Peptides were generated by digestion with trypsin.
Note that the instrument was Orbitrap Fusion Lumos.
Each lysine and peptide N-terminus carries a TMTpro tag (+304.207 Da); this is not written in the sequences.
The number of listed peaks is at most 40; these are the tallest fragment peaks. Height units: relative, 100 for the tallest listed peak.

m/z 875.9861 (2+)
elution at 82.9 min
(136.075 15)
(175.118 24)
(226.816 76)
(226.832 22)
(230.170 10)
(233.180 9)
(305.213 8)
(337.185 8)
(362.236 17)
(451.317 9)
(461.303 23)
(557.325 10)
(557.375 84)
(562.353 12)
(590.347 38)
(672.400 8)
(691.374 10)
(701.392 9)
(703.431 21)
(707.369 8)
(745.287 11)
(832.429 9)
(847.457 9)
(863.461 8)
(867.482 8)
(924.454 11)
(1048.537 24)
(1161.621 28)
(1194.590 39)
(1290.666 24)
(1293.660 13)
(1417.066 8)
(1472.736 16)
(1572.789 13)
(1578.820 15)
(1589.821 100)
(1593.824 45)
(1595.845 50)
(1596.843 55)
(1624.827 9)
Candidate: GVEIGDGFDVVALR 0.99
PTMs: only the fixed ones
Calculated mass: 1749.9586 Da
Precursor mass error: -0.5 ppm
Explained intensity: 40%
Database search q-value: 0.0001
Measured neutral mass: 1749.958 Da
Order not shown by the fragments: G5-F8, V11-L13
Peaks accounted for: 557.38 y5 | 1194.59 b9 | 590.35 b3 | 1161.62 y11 | 1290.67 y12 | 175.12 y1 | 1048.54 y10 | 461.30 b2 | 703.43 b4 | 362.24 b1 | 1293.66 b10 | 562.35 a3 | 305.21 whole tag | 672.40 y6
Another precursor seems to contribute: M[Oxidation]PSAVGYQPTLAEEMGVLQER, charge 3, m/z 876.11; its peaks: 701.39 y6 | 707.37 b4 | 832.43 y7 | 863.46 b6 | 1472.74 y13